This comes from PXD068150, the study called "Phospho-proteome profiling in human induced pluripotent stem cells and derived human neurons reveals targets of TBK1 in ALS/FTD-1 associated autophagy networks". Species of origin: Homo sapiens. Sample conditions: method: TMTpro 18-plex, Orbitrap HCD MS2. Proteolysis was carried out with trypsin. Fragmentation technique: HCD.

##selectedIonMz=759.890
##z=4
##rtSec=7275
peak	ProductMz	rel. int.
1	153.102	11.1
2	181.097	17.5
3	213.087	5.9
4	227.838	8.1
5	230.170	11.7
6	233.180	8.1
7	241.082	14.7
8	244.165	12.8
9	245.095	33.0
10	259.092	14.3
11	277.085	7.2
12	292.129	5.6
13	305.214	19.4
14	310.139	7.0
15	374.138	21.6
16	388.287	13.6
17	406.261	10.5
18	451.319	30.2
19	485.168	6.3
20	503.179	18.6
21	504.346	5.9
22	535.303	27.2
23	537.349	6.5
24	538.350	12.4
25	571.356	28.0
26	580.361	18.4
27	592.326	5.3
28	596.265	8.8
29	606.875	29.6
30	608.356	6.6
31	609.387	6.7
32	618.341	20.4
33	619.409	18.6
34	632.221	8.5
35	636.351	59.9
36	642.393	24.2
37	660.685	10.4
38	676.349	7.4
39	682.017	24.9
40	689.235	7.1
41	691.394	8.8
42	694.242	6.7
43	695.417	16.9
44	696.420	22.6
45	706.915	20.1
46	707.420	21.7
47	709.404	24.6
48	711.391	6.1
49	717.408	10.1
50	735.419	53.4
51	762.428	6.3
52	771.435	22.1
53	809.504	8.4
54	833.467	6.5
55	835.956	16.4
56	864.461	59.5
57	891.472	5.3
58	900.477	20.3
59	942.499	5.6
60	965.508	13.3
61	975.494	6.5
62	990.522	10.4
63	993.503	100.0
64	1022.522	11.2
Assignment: [+304.2071]-TETVEEPM[+15.9949]EEEEAAK[+304.2071]EEK[+304.2071] 0.99
PTMs: a TMTpro tag on the N-terminus, oxidation on M8, a TMTpro tag on K15 and a TMTpro tag on K18; Elemental formula: C110[13C]21H213N23[15N]6O49S; Cleavages seen: 16 of 17; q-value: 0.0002; Source protein: Endoplasmin (HSP90B1, P14625); Protein positions: 286-303; Species: Homo sapiens; Neutral mass: 3035.531 Da
Fragment assignments: b6 = 993.50, b3 = 636.35, b5 = 864.46, b4 = 735.42, int(PM[+15.9949]) = 245.10, y1 = 451.32, y5++ = 606.88, y4++ = 571.36, b2 = 535.30, y12+++ = 682.02, y3 = 709.40, y6++ = 642.39, y8++ = 771.44, a4 = 707.42, int(EPM[+15.9949]) = 374.14, b3-H2O = 618.34, y10++ = 900.48, y7++ = 706.92, intact tag = 305.21, int(EEPM[+15.9949]) = 503.18, y2 = 580.36, y9++ = 835.96, int(EE-H2O) = 241.08, int(EE) = 259.09, a6 = 965.51, y12++ = 1022.52, b1 = 406.26, y12-CH4SO++ = 990.52, b4-H2O = 717.41, y3-H2O = 691.39, int(PM[+15.9949]EEE) = 632.22, int(M[+15.9949]E) = 277.09, a3 = 608.36, b6-H2O = 975.49, y8-H2O++ = 762.43, int(AK[+304.2071]) = 504.35, y10-H2O++ = 891.47